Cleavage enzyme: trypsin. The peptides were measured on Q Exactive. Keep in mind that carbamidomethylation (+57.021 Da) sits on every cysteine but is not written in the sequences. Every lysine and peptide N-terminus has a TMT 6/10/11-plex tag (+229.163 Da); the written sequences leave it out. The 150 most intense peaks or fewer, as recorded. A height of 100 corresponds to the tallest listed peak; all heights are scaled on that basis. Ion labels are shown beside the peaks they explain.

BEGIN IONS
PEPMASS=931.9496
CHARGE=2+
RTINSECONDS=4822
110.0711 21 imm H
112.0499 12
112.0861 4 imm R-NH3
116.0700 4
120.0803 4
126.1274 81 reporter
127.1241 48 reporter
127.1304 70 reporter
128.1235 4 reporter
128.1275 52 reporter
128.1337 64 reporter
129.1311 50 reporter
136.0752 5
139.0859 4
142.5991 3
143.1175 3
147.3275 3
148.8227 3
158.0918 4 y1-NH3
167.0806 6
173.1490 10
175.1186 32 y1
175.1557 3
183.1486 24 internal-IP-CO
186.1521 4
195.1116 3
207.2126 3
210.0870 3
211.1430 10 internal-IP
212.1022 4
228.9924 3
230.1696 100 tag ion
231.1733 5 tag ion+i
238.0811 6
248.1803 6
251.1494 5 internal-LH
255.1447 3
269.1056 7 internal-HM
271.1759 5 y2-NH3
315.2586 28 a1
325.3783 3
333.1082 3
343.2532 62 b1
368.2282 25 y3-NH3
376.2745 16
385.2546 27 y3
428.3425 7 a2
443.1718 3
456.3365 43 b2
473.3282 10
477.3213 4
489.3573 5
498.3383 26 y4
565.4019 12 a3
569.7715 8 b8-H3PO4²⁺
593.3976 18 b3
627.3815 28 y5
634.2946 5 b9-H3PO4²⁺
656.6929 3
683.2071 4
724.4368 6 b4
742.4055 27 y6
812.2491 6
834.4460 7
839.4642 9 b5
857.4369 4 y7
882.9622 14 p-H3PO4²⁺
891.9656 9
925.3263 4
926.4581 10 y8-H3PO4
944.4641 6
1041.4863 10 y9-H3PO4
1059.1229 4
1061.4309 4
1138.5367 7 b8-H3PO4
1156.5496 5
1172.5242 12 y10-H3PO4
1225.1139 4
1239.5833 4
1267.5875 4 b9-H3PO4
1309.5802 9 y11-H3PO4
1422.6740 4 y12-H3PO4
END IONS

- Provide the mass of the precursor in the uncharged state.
  The value is 1861.885 Da, the product of (m/z − 1.00728) and 2.

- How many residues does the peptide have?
  Its length is 13 residues.

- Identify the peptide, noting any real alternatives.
  LLHMDS[+79.9663]DDEIPIR [0.99]